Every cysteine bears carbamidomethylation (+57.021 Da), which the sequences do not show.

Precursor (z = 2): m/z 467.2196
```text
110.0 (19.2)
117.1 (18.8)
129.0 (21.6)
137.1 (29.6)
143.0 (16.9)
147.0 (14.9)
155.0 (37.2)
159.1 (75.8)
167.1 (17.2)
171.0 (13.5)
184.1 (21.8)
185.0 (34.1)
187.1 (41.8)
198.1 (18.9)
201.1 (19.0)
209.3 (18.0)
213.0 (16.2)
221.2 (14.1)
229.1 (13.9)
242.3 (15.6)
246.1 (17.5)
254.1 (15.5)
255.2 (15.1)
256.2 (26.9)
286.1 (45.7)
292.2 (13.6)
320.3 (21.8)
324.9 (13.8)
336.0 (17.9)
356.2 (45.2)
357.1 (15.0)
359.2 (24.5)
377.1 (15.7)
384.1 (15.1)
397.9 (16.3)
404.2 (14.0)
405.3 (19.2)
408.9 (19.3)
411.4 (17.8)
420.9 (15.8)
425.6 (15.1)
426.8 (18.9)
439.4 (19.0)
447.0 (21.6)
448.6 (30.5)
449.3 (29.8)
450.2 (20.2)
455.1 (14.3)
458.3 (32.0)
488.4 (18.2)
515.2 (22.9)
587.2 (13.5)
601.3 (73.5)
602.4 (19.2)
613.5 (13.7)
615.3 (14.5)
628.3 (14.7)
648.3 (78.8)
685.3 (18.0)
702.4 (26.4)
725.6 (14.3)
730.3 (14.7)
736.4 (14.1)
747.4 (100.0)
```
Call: SVVCSDTR(+10), probability 99%
Chemical formula: C29[13C]6H62N8[15N]4O15S
Calculated monoisotopic mass: 932.4261 Da
Precursor mass error: -1.6 ppm
Organism: Homo sapiens
Measured neutral mass: 932.425 Da
Residues whose order the peaks leave open: S1-V2, S5-T7
Fragment matches:
- 185.0: y1
- 488.4: y4
- 648.3: y5
- 747.4: y6
- 187.1: b2
- 167.1: y1-18
- 384.1: y3-17
- 515.2: b5-18
- 159.1: a2
- 286.1: y2 or b3
- 458.3: parent-18^2+

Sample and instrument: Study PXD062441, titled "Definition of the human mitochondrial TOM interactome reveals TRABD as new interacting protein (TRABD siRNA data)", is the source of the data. Taxon: Homo sapiens. The sample: strain: HEK293 Flp-In T-REx; material: whole cell lysate; medium: SILAC DMEM high glucose with 10% dialyzed FBS; time: 72 h after siRNA transfection; silac mix: TRABD siRNA versus non-targeting siRNA. The protease used was trypsin. Tandem mass spectra were obtained on Orbitrap Ascend by means of HCD fragmentation. Fragments were measured at unit resolution, so match them within 0.5 m/z.